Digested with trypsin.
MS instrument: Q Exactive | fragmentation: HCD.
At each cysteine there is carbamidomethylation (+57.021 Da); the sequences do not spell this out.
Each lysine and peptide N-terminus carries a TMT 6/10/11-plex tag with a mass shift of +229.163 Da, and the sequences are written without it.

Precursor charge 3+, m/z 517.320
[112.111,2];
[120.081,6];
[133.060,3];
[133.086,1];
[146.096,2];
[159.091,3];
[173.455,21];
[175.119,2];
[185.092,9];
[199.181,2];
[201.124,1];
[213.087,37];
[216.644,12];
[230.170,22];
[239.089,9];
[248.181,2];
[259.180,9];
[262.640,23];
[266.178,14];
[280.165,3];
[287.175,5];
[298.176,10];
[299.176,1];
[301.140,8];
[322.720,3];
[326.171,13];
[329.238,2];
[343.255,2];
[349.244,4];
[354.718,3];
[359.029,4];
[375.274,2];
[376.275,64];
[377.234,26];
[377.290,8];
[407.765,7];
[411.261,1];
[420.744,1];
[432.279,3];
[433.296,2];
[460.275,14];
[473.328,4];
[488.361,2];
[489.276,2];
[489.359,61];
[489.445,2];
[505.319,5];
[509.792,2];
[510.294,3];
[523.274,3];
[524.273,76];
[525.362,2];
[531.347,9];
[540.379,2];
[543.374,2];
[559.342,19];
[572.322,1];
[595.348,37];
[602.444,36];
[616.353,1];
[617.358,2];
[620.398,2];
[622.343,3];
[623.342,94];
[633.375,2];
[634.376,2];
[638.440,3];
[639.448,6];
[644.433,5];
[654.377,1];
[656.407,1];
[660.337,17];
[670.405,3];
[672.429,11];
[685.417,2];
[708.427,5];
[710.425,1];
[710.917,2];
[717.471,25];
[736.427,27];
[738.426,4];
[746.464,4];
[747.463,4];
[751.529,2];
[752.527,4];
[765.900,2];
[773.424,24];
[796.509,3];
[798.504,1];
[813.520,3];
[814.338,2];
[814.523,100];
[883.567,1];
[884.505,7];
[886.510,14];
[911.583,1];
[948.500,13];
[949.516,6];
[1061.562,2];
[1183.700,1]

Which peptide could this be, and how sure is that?
  FM[+15.9949]VIPDILK (0.99)

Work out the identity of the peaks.
F immonium 120.081; int PD-CO 185.092; int PD 213.087; cleaved tag 230.170; int IPD 326.171; a1 349.244; y1 376.275; b1 377.234; y5++ 407.765; b2-CH4SO 460.275; y2 489.359; b2 524.273; b3-CH4SO 559.342; a3 595.348; y3 602.444; b3 623.342; b4-CH4SO 672.429; a4 708.427; y4 717.471; b4 736.427; y5-H2O 796.509; y5 814.523; b6-CH4SO 884.505; b6 948.500

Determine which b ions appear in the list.
b1, b2, b3, b4 and b6.

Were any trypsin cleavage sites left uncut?
No missed cleavages.

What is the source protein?
Small nuclear ribonucleoprotein SmD3b (SMD3B, Q9LM92), residues 72 to 80; the same sequence is also encoded elsewhere (other genes: 1).